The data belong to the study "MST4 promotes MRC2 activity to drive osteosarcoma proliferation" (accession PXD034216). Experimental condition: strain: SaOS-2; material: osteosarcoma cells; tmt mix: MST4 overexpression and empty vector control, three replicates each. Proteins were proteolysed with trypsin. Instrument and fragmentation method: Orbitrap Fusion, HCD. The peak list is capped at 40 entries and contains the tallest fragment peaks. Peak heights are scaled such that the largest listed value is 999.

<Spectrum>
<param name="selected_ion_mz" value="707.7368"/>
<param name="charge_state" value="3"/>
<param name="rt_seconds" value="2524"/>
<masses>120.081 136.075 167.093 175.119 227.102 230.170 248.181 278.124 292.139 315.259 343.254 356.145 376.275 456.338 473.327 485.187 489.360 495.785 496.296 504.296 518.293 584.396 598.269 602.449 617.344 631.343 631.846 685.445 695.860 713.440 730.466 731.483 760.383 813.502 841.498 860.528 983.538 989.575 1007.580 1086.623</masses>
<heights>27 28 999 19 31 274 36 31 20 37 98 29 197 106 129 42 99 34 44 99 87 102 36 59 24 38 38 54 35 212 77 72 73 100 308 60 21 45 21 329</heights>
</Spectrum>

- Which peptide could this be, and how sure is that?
  [TMT6plex]-LIQEQH[Carbamidomethyl]PEEELIK[TMT6plex] (strong, 90%)

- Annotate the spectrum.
  y1 = 376.275, y2 = 489.360, y3 = 602.449, y4 = 731.483, y5 = 860.528, y6 = 989.575, y7 = 1086.623, b1 = 343.254, b2 = 456.338, b3 = 584.396, b4 = 713.440, b5 = 841.498, b6(2+) = 518.293, b8(2+) = 631.343, b9(2+) = 695.860, b10(2+) = 760.383, y8-H2O(2+) = 631.846, a1 = 315.259, a4 = 685.445, a5 = 813.502, int(PE) = 227.102, int(H[Carbamidomethyl]P) = 292.139, int(PEE) = 356.145, int(PEEE) = 485.187, int(PEEEL) = 598.269, tag ion = 230.170